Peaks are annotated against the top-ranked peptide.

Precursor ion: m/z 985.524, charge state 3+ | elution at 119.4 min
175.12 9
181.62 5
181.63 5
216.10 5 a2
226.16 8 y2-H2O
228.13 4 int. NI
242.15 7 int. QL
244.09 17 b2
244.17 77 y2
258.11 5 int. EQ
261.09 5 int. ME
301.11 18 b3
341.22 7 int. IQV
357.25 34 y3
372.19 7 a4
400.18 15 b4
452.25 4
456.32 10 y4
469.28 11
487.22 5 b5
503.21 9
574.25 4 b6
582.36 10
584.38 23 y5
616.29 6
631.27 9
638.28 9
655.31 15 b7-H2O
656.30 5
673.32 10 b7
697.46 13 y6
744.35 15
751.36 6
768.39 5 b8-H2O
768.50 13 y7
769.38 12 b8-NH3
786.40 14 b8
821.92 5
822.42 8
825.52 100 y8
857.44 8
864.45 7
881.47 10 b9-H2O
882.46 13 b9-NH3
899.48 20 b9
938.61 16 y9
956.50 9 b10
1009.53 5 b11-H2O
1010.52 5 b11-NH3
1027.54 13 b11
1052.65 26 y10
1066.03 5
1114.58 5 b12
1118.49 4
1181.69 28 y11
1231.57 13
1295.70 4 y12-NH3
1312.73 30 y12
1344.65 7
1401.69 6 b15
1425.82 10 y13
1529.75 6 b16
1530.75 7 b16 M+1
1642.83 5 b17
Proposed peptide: NEGVSSVLLGASSAEQLMENIGAIQVLPK
Confidence: confident
Molecular formula: C127H216N34O44S
Calculated monoisotopic mass: 2953.5430 Da
Explained intensity: 80%

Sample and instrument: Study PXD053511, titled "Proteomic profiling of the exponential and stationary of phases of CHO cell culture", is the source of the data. The specimen is from Cricetulus griseus. Sample conditions: strain: CHO-K1GS (non-antibody producing); material: cell pellet; medium: CD FortiCHO with 4 mM L-glutamine; treatment: cycloheximide before harvest; dose: 100 µg/ml for 5 min; time: 96 h (exponential phase). Digested with trypsin. Mass spectrometer: Orbitrap Eclipse. Fragmentation method: HCD.